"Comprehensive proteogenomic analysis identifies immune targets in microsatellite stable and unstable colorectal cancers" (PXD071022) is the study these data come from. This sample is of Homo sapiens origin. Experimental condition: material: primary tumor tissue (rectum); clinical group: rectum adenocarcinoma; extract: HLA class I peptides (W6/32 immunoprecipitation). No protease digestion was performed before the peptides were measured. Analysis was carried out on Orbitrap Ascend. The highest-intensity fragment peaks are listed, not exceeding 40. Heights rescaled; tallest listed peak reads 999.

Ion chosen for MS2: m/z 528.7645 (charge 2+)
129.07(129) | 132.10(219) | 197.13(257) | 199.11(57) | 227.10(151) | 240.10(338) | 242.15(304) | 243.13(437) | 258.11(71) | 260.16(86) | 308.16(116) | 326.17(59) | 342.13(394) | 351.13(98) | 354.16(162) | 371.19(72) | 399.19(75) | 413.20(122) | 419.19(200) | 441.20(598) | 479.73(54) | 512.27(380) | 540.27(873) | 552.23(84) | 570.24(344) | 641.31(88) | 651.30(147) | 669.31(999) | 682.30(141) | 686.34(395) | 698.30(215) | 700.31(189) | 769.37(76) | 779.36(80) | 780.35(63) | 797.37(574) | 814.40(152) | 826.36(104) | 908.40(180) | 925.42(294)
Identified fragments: 132.10 -> y1; 197.13 -> b2; 199.11 -> PE-CO internal; 227.10 -> PE internal; 240.10 -> EQ-H2O internal; 242.15 -> y2-H2O; 243.13 -> y2-NH3; 258.11 -> EQ internal; 260.16 -> y2; 308.16 -> b3-H2O; 326.17 -> b3; 342.13 -> PED internal; 371.19 -> y3-NH3; 413.20 -> a4; 441.20 -> b4; 512.27 -> a5; 540.27 -> b5; 570.24 -> PEDVE internal; 641.31 -> a6; 651.30 -> b6-H2O; 669.31 -> b6; 698.30 -> PEDVEQ internal; 769.37 -> a7; 779.36 -> b7-H2O; 780.35 -> b7-NH3; 797.37 -> b7; 908.40 -> b8-NH3; 925.42 -> b8
Hits: {"VPEDVEQQL": 0.95}
PTMs: none | Molecular formula: C45H73N11O18 | Precursor mass error: +0.9 ppm | Share of listed intensity explained: 81% | Cleavages seen: 7 of 8 | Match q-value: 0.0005 | Protein's organism: Homo sapiens | Order not fixed by the main ion series: V1-P2